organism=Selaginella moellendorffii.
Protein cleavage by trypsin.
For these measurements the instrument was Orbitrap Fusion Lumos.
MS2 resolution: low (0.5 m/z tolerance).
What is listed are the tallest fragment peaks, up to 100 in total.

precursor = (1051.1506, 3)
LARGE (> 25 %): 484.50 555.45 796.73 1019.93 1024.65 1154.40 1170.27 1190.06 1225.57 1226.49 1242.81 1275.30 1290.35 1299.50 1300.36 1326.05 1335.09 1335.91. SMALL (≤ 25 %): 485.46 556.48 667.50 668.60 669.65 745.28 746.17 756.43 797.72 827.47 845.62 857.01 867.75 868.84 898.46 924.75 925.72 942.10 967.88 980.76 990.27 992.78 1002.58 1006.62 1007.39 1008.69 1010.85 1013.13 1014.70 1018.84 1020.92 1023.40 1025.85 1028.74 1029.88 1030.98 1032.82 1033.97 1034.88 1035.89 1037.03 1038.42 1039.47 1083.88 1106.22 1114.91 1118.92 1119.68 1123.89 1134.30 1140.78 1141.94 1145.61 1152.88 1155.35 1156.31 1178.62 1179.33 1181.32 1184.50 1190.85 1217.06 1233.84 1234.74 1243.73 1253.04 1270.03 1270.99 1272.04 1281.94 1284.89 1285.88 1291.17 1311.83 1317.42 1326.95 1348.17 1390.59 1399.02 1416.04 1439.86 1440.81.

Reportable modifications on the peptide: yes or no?
Modifications to report: none.

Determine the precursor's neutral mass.
3150.430 Da, where the mass equals 3 times (m/z − 1.00728).

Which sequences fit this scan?
1. EDEETVAAAEEHGAGAGEEEDTGAQIAPIVR (almost certain)

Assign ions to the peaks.
y(4) (484.50); y(4) isotope (485.46); y(5) (555.45); y(5) isotope (556.48); y(6) (668.60); b(7)-H2O (756.43); y(7) (796.73); y(7) isotope (797.72); b(8)-H2O (827.47); y(17)++ (857.01); y(8) (867.75); y(8) isotope (868.84); y(9) (924.75); b(19)++ (942.10); b(20)++ (1006.62); y(22)++ (1118.92); y(11) (1140.78); y(11) isotope (1141.94); y(23)++ (1154.40); b(24)++ (1178.62); y(24)++ (1190.06); y(25)++ (1225.57); b(25)++ (1242.81); b(26)++ (1299.50); b(29)++ or b(14) (1439.86)

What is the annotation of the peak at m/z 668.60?
Assignment for m/z 668.60: y(6), i.e. the last 6 residues (IAPIVR), charge 1+.

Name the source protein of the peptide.
RanBD1 domain-containing protein (SELMODRAFT_165360, D8QU73), residues 5 to 35 (not unique: other genes encoding it, 1).

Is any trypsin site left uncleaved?
Count: 0.

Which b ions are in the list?
b19, b20, b24, b25 and b26.